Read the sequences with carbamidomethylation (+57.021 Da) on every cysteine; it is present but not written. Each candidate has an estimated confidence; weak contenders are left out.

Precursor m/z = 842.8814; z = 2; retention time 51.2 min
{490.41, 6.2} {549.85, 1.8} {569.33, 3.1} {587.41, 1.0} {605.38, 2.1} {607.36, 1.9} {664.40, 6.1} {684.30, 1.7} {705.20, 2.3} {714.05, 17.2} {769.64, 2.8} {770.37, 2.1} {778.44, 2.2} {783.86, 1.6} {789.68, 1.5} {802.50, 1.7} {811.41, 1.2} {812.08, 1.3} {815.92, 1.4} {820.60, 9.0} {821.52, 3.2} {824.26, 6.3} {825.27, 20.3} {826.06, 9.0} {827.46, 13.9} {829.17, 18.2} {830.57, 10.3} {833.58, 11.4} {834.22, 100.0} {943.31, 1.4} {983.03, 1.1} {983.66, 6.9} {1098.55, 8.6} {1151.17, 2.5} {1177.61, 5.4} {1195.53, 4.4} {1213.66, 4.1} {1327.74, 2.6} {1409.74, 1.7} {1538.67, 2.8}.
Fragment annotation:
- 490.41: y4
- 605.38: y5
- 820.60: y7
- 983.66: y8
- 1098.55: y9
- 1213.66: y10
- 1327.74: y11
- 664.40: y11++
- 714.05: y12++
- 778.44: y13++
- 1195.53: b10
- 1538.67: b13
- 802.50: y7-H2O
- 769.64: y13-H2O++
- 569.33: b5-H2O
- 684.30: b6-H2O
- 1177.61: b10-H2O
- 834.22: parent-H2O++
- 821.52: y7 isotope
Proposed sequence: EEVNDDYSKDTIEK
ID confidence: 0.99
Elemental formula: C70H109N17O31
Calculated mass: 1683.7475 Da
Mass error: +0.4 ppm
Share of listed intensity explained: 63%
Bonds covered: 10 of 13
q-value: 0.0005
Source protein: Citrate synthase, peroxisomal (CIT2, P08679)
Species: Saccharomyces cerevisiae
Measured neutral mass: 1683.748 Da
Residues the ladder does not order: S8-K9, T11-E13

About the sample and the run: The origin of the sample is Saccharomyces cerevisiae. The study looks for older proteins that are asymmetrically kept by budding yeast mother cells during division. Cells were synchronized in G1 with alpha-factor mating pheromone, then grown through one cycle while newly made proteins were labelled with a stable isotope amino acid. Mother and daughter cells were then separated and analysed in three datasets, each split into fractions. Proteins were subjected to digestion with trypsin. The mass spectrometer was LTQ Orbitrap. Fragments were measured at unit resolution, so match them within 0.5 m/z.